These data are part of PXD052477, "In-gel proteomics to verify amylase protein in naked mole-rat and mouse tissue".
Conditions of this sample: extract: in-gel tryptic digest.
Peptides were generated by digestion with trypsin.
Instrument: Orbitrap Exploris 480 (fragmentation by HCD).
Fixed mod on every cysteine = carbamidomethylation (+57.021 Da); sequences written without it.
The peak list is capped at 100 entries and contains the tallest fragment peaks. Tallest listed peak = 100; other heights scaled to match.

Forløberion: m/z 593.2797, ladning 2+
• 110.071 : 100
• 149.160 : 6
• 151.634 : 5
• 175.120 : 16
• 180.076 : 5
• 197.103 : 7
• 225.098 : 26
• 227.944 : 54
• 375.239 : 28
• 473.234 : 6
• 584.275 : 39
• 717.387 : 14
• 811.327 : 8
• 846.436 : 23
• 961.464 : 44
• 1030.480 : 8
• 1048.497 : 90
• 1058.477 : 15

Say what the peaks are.
y1	175.120
y3	375.239
y6	717.387
y7	846.436
y8	961.464
y9	1048.497
b2	225.098
b7	811.327
y4-NH3	473.234
y9-H2O	1030.480
a2	197.103
parent-H2O^2	584.275
imm H	110.071

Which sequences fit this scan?
HSDENLDLSR
How sure: very high, 99%
Competing matches: -

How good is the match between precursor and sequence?
Error +2.2 ppm vs. calculated m/z 593.2784.

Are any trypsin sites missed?
None.

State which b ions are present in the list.
b2 and b7.